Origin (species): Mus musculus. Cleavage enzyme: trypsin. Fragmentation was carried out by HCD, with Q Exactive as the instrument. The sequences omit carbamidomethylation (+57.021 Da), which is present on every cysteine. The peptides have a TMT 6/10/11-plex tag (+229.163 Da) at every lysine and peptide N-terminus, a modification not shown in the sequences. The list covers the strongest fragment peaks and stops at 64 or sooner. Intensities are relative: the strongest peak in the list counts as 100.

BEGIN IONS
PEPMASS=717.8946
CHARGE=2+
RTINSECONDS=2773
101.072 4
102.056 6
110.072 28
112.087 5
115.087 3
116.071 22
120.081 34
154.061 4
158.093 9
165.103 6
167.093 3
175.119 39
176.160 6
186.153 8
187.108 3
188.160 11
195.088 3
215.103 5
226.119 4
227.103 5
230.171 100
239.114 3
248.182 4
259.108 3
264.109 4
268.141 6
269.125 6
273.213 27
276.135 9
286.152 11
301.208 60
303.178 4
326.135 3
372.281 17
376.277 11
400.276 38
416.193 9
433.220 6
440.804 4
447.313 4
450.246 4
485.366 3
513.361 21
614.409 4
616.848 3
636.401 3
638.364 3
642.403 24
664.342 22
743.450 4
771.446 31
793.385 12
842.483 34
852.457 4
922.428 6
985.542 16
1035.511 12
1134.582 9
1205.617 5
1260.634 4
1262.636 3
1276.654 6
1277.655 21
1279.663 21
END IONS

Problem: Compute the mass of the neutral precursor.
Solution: Applying (m/z − 1.00728) × 2 yields 1433.775 Da.

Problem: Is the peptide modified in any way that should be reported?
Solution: Yes, it has methylation on E7.

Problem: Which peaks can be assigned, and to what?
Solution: y1 +R (175.119), y2 +Q (303.178), y3 +F (450.246), y5 +AE(+14.02) (664.342), y6 +E (793.385), y7 +E (922.428), y8 +L (1035.511), y9 +V (1134.582), b1 +A (301.208), b2 +V (400.276), b3 +L (513.361), b4 +E (642.403), b5 +E (771.446), b6 +A (842.483), b7 +E(+14.02) (985.542), y1-NH3 (158.093), y2-NH3 (286.152), y3-NH3 (433.220), a1 (273.213), a2 (372.281), a3 (485.366), a4 (614.409), a5 (743.450), internal AE(+14.02)-CO (187.108), internal AE(+14.02) (215.103), internal FQ (276.135), immonium Q (101.072), immonium E (102.056), immonium R-NH3 (112.087), immonium F (120.081), tag ion (230.171)

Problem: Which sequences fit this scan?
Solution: AVLEEAE(+14.02)FQR
Probability: 0.90
Also possible: nothing close

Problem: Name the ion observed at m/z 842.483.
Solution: That's b6 at m/z 842.483, in other words the first 6 residues (AVLEEA), charge 1+.